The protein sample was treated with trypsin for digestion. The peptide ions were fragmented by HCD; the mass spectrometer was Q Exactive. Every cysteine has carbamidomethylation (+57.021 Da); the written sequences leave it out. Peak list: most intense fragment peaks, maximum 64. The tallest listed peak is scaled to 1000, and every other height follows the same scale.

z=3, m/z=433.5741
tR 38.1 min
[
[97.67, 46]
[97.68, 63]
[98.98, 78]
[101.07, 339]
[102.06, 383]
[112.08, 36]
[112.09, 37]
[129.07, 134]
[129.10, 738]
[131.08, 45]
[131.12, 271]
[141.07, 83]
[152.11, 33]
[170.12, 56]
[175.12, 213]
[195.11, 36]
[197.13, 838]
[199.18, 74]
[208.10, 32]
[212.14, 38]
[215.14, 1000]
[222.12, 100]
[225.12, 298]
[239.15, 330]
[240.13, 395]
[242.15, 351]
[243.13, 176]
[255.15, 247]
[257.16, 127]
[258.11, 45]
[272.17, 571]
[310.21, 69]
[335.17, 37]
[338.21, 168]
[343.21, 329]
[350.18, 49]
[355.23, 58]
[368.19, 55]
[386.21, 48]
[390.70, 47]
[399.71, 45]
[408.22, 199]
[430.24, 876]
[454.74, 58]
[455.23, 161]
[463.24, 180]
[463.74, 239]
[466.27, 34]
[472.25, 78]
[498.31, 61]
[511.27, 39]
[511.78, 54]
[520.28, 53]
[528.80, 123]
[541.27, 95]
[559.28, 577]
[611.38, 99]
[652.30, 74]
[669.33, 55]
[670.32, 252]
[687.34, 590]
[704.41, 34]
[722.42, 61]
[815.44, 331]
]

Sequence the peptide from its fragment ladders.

The precursor at m/z 433.5741, charge 3+, has a neutral mass of 1297.700 Da.

y fragments, read from the C-terminus, starting with one water and one proton (19.018):
y1 175.12: +156.10 = R
y2 272.17: +97.05 = P
y3 343.21: +71.04 = A
y4 430.24: +87.03 = S
y5 559.28: +129.04 = E
y6 687.34: +128.06 = Q
y7 815.44: +128.10 = K
Remainder from the last y ion to MH+: 483.27 = a stretch of undetermined residues

Partial sequence: [gap 483.27]KQESAPR.

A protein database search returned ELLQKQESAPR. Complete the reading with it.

ELLQ accounts for the 483.27 gap (calc. 483.269).
The peptide's calculated mass is 1297.699 Da.

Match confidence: confident, 99%
Ions assigned: 175.12 [y1+] | 272.17 [y2+] | 343.21 [y3+] | 430.24 [y4+] | 559.28 [y5+] | 687.34 [y6+] | 815.44 [y7+] | 408.22 [y7++] | 472.25 [y8++] | 528.80 [y9++] | 243.13 [b2+] | 255.15 [y2-NH3+] | 541.27 [y5-H2O+] | 669.33 [y6-H2O+] | 670.32 [y6-NH3+] | 335.17 [y6-H2O++] | 399.71 [y7-NH3++] | 463.24 [y8-H2O++] | 463.74 [y8-NH3++] | 520.28 [y9-NH3++] | 225.12 [b2-H2O+] | 338.21 [b3-H2O+] | 466.27 [b4-H2O+] | 722.42 [b6-H2O+] | 102.06 [a1+] | 215.14 [a2+] | 242.15 [int LQ] | 257.16 [int QK] | 258.11 [int QE] | 355.23 [int LLQ] | 368.19 [int KQE-H2O] | 386.21 [int KQE] | 498.31 [int LQKQ] | 101.07 [Imm-Q] | 112.09 [Imm-R-NH3]